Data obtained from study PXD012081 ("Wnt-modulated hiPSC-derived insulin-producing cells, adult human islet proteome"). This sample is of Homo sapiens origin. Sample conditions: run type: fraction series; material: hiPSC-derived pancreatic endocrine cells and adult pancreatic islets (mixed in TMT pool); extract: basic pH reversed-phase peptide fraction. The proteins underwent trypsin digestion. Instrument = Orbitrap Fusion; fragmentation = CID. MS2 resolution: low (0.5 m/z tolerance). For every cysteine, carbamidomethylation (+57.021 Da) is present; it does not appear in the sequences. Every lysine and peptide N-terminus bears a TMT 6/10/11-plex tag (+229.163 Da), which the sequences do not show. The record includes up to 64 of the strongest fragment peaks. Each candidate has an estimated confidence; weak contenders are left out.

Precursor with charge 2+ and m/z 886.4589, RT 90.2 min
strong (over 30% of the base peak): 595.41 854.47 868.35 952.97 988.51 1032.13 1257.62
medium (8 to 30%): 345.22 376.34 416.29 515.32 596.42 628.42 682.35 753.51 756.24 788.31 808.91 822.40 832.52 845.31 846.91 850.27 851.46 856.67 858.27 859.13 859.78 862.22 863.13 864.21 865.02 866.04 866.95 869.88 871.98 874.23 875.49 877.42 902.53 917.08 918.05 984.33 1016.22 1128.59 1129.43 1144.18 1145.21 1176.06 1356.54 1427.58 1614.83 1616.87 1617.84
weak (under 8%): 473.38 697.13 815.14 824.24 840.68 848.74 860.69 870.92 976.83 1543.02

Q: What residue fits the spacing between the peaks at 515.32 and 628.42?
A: The residue mass of leucine or isoleucine (L/I) is 113.08, which matches the gap of 113.10.

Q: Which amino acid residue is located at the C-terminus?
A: It is lysine (K).

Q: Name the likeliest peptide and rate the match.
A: DAVLCVECGYK - 99%

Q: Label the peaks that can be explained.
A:
- 345.22: b1
- 376.34: y1
- 416.29: b2
- 515.32: b3
- 628.42: b4
- 756.24: y4
- 788.31: b5
- 868.35: y5-NH3
- 877.42: parent-H2O++
- 984.33: y6
- 1257.62: y8
- 1356.54: y9
- 1427.58: y10

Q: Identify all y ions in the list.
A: y1, y4, y6, y8, y9 and y10.

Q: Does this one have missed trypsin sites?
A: Zero.

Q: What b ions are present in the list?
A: b1, b2, b3, b4 and b5.